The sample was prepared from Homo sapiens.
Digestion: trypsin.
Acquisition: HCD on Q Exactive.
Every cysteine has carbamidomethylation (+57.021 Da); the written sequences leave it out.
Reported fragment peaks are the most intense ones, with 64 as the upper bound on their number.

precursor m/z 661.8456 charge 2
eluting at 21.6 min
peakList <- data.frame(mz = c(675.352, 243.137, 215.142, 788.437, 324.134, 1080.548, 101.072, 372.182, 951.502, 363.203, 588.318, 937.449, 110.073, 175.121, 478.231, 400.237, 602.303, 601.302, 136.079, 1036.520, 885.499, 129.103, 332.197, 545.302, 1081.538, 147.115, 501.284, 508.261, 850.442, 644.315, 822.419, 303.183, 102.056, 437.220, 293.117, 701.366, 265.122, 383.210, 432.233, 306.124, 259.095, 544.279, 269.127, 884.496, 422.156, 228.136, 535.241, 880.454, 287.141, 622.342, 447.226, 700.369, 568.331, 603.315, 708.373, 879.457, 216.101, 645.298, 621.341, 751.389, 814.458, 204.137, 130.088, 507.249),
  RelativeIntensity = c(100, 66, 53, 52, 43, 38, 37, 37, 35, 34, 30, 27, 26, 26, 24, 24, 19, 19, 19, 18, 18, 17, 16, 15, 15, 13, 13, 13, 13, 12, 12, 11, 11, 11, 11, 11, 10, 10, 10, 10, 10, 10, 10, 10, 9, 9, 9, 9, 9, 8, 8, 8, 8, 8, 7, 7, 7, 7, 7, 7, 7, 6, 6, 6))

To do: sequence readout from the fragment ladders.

The precursor is at m/z 661.8456, its charge is 2+, and its neutral mass is 1321.677 Da.

Series: y; read from: C-terminus; start: water plus a proton (19.018):
y1 175.121: +156.103 = R
y2 303.183: +128.062 = Q
y3 400.237: +97.054 = P
y4 501.284: +101.047 = T
y5 588.318: +87.034 = S
y6 675.352: +87.034 = S
y7 788.437: +113.085 = L/I
y8 951.502: +163.065 = Y
y9 1080.548: +129.046 = E
From the end of the y ladder to the whole peptide (MH+): 242.14 = a gap, perhaps E + L/I, or K + N

b series from the N-terminal end, starting value H+ (1.007):
b2 243.137: +242.130 = a gap, perhaps E + L/I, or K + N
b3 372.182: +129.045 = E

Combined: {242.130}EYLSSTPQR. These steps give only the mass of each gap. Leu and Ile weigh the same, so both are written L.

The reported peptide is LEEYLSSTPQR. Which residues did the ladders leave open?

LE accounts for the 242.130 gap (calc. 242.127).
Calculated mass 1321.651 Da; observed 1321.677 Da.

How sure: 99%
Fragment matches:
675.352: y6
243.137: b2
215.142: a2
788.437: y7
1080.548: y9
101.072: immonium Q
372.182: b3
951.502: y8
588.318: y5
175.121: y1
400.237: y3
136.079: immonium Y
501.284: y4
303.183: y2
102.056: immonium E
293.117: internal EY
265.122: internal EY-CO
383.210: y3-NH3
259.095: internal EE